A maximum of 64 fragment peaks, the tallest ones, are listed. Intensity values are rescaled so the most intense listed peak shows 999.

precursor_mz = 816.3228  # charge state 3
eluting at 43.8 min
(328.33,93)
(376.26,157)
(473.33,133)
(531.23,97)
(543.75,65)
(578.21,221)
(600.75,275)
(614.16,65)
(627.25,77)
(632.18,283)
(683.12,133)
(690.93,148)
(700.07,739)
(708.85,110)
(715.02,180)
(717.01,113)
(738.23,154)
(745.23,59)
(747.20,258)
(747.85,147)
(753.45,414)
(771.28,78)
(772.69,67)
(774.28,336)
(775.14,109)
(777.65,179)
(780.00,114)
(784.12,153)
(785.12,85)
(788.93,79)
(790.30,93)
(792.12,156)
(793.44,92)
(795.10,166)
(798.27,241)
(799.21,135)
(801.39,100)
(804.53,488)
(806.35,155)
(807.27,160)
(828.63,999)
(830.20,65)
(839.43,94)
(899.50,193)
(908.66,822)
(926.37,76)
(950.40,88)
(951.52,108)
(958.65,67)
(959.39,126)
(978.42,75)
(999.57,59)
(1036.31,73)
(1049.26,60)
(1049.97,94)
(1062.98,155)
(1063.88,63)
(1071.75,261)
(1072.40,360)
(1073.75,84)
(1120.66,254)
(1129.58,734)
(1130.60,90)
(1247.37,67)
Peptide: (ac)-M(ox)DPETC(cam)PC(cam)PTGGSC(cam)TC(cam)SDK(tmt) (confidence 99%)
Modifications: acetylation on the N-terminus, oxidation on M1, carbamidomethylation on C6, carbamidomethylation on C8, carbamidomethylation on C14, carbamidomethylation on C16 and a TMT 6/10/11-plex tag on K19; Elemental formula: C91[13C]4H152N25[15N]O39S5; Precursor error: +1.9 ppm; Intensity explained: 52%; Bond coverage: 13 of 18; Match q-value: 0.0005; From protein: Metallothionein-3 (Mt3, P28184); Species: Mus musculus; Measured neutral mass: 2445.947 Da; Residues whose order the peaks leave open: P3-E4, P9-T10, S13-C14, S17-D18
Annotated peaks:
y1: 376.26
y7^2: 543.75
y3: 578.21
y9^2: 600.75
b5-H2O: 614.16
b5: 632.18
y11^2: 700.07
y4: 738.23
y12^2: 780.00
b6: 792.12
b14^2: 804.53
y13^2: 828.63
y5: 839.43
y14^2: 908.66
b16-H2O^2: 926.37
y15^2: 959.39
b18^2: 1036.31
b8: 1049.26
y17-H2O^2: 1062.98
y17^2: 1072.40
y18^2: 1129.58
b10: 1247.37

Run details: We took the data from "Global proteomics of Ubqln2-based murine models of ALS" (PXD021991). Species listed for the study: Homo sapiens and Mus musculus. Sample details: material: hippocampus; tmt channels: Ubqln2 knockout and wild type littermates mixed; method: TMT10-plex SPS-MS3, Orbitrap Fusion; fraction: 4. The protease used was trypsin. The method of fragmentation was CID. Expect fragment mass errors of up to 0.5 m/z.